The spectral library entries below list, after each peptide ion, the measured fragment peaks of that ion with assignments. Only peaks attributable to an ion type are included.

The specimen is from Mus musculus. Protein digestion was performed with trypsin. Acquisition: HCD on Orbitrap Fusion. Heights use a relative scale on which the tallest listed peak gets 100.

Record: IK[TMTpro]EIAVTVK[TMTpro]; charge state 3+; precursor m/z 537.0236
102.055 [11] "imm. E",
143.118 [8] "internal-AV-CO",
157.134 [7] "internal-IA-CO",
171.113 [8] "internal-AV",
173.129 [14] "internal-VT-CO",
185.129 [9] "internal-IA",
201.124 [6] "internal-VT",
305.216 [24] "intact tag",
338.223 [18] "b3^2",
394.765 [6] "b4^2",
451.322 [100] "y1",
546.396 [30] "b2",
550.391 [52] "y2",
562.354 [24] "internal-K[TMTpro]E",
647.441 [11] "a3",
651.438 [50] "y3",
675.438 [68] "b3",
746.476 [17] "internal-K[TMTpro]EIA",
750.506 [20] "y4",
760.528 [6] "a4",
788.522 [10] "b4",
821.545 [18] "y5",
859.558 [16] "b5"
Posterior probability: 0.99

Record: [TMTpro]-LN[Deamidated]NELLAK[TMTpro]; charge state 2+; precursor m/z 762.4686
305.216 [48] "intact tag",
359.121 [10] "internal-N[Deamidated]NE",
390.305 [28] "a1",
418.300 [59] "b1",
451.322 [100] "y1",
522.360 [46] "y2",
533.328 [90] "b2",
635.444 [31] "y3",
748.529 [19] "y4",
776.414 [24] "b4",
861.507 [13] "a5",
877.574 [13] "y5",
889.498 [36] "b5",
974.592 [11] "y6-NH3",
991.615 [64] "y6",
1002.585 [36] "b6",
1073.620 [31] "b7",
1106.641 [51] "y7"
Posterior probability: 0.99

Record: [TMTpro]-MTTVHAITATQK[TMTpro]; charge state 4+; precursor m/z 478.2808
101.071 [10] "imm. Q",
110.071 [71] "imm. H",
209.103 [10] "internal-HA",
226.164 [6] "y1^2",
281.680 [10] "y2-NH3^2",
305.215 [24] "intact tag",
322.188 [3] "internal-HAI",
332.204 [3] "y3-NH3^2",
436.256 [6] "b1",
437.744 [100] "b5^2",
451.321 [68] "y1",
464.257 [4] "b6-H2O^2",
473.263 [78] "b6^2",
529.805 [15] "b7^2",
537.305 [5] "b2",
562.354 [23] "y2-NH3",
571.323 [32] "b8-H2O^2",
579.381 [13] "y2",
580.329 [6] "b8^2",
615.847 [4] "b9^2",
620.341 [11] "b3-H2O",
638.353 [24] "b3",
709.425 [9] "a4",
719.410 [11] "b4-H2O",
737.421 [74] "b4",
874.477 [5] "b5"
Posterior probability: 0.99